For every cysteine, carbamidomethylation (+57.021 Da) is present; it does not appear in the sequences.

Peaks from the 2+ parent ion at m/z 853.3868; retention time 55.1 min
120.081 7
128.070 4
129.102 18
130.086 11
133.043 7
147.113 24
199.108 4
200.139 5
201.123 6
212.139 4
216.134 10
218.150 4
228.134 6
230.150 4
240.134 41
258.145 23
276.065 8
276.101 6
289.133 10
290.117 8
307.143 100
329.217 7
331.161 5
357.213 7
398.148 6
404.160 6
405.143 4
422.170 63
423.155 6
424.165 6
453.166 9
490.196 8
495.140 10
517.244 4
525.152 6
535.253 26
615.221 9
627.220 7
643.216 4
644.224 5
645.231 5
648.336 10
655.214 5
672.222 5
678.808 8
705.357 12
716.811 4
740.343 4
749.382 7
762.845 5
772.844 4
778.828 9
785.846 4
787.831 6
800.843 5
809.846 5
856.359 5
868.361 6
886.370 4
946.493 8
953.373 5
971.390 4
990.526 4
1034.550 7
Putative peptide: GSIVDFATLTLIDCK plus an iron(III) ion in place of three protons (+52.911 Da), site not determined, high
Ions assigned:
- immonium F, 120.08
- y1-H2O, 129.10
- y1-NH3, 130.09
- immonium C(cam), 133.04
- y1, 147.11
- int. SI, 201.12
- a3, 230.15
- b3-H2O, 240.13
- b3, 258.15
- int. DC, 276.07
- y2-H2O, 289.13
- y2-NH3, 290.12
- y2, 307.14
- a4, 329.22
- b4, 357.21
- y3-H2O, 404.16
- y3-NH3, 405.14
- y3, 422.17
- y4-H2O, 517.24
- b5, 525.15
- y4, 535.25
- a6, 644.22
- y5, 648.34
- b6, 672.22
- y6, 749.38
- y13-NH3++, 772.84
- y8-NH3, 946.49
- y9, 1034.55

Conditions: Organism of origin: Prevotella intermedia ATCC 25611 = DSM 20706. Sample conditions: strain: ATCC 25611; medium: brain-heart infusion and tryptic soy broth with hemin, vitamin K and cysteine; time: 24 h growth. Protease for the digest: trypsin. Measurements were performed with Orbitrap Fusion Lumos as the instrument.